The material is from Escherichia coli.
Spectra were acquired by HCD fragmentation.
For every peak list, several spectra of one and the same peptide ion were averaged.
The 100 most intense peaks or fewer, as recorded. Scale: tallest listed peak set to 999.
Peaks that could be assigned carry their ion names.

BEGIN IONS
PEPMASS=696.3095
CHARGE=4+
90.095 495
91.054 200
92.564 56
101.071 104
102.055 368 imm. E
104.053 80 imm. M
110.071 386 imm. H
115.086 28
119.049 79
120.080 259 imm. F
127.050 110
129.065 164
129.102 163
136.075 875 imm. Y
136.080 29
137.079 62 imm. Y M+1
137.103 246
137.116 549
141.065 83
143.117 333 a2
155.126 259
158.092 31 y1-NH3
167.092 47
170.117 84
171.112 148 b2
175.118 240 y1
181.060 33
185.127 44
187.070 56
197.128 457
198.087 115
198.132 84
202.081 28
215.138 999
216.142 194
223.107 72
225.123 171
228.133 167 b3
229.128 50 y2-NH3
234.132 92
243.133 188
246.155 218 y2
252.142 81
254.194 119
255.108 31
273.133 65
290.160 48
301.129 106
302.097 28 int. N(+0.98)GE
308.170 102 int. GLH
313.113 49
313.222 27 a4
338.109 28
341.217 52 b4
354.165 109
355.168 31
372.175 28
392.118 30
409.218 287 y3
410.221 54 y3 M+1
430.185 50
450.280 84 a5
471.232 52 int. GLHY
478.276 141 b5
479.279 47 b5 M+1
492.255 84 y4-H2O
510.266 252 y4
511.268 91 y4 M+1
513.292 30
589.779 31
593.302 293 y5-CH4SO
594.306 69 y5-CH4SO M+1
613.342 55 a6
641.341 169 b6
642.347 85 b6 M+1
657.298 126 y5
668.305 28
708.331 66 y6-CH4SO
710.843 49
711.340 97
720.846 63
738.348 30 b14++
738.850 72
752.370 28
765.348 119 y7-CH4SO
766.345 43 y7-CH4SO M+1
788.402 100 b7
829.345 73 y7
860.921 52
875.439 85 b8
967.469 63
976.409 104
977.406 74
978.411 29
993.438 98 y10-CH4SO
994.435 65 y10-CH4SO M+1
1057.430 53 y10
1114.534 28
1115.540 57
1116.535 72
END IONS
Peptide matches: {"AVGLHYFSKGN(+0.98)GENSYGGNGDM(+15.99)TYAR": 0.80, "AVGLHYFSKGNGEN(+0.98)SYGGNGDM(+15.99)TYAR": 0.15}
The site of the modification is ambiguous.
Taxon: Escherichia coli